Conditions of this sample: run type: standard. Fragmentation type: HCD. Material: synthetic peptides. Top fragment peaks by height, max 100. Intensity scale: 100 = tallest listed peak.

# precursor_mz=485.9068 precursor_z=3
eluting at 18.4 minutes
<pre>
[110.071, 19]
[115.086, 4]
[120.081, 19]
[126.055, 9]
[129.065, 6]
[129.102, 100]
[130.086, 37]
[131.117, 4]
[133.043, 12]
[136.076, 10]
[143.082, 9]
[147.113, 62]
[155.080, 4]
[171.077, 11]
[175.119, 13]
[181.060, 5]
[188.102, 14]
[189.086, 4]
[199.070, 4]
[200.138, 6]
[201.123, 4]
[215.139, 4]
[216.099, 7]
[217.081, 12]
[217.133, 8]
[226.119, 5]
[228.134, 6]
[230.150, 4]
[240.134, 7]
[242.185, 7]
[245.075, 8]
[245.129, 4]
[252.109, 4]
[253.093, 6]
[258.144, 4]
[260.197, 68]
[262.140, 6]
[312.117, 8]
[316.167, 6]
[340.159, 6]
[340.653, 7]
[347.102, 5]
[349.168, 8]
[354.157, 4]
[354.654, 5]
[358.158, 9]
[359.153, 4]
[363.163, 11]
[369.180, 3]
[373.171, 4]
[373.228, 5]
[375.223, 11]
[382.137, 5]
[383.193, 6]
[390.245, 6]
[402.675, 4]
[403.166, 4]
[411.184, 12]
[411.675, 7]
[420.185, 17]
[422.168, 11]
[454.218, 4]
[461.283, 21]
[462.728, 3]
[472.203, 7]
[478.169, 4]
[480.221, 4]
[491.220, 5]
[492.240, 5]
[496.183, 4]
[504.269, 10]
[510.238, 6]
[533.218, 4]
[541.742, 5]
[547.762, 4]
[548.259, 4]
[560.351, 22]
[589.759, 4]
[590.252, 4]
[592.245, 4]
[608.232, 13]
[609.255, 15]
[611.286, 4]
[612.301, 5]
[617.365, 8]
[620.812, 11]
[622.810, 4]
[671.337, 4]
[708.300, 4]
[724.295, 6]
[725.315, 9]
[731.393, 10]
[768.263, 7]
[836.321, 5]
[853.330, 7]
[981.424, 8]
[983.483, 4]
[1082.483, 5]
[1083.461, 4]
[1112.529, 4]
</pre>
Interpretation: NTKEDHNLEDLK
Confidence in the match: 0.99
Not ruled out: none close
Modifications: none
Elemental formula: C60H98N18O24
Theoretical neutral mass: 1454.7001 Da
Backbone bonds with an ion: 10 of 11
Observed mass: 1454.699 Da
Residues whose order the peaks leave open: D5-H6
What each peak is:
| m/z | ion |
|---|---|
| 147.113 | y1 |
| 260.197 | y2 |
| 375.223 | y3 |
| 504.269 | y4 |
| 731.393 | y6 |
| 983.483 | y8 |
| 492.240 | y8^2 |
| 1112.529 | y9 |
| 620.812 | y10^2 |
| 671.337 | y11^2 |
| 216.099 | b2 |
| 725.315 | b6 |
| 363.163 | b6^2 |
| 420.185 | b7^2 |
| 129.102 | y1-18 |
| 130.086 | y1-17 |
| 242.185 | y2-18 |
| 547.762 | y9-18^2 |
| 548.259 | y9-17^2 |
| 612.301 | y10-17^2 |
| 199.070 | b2-17 |
| 708.300 | b6-17 |
| 354.157 | b6-18^2 |
| 354.654 | b6-17^2 |
| 411.184 | b7-18^2 |
| 411.675 | b7-17^2 |
| 589.759 | b10-18^2 |
| 590.252 | b10-17^2 |
| 188.102 | a2 |
| 358.158 | int(LED) |
| 382.137 | int(EDH) |
| 472.203 | int(NLED) |
| 480.221 | int(DHNL) |
| 110.071 | imm. H |
Probable co-eluting peptide: DEKPFAC[Carbamidomethyl]GEC[Carbamidomethyl]DK (3+, m/z 485.87): b2 245.075, y2 262.140, b3 373.171, y3 422.168, y5 608.232, y6 768.263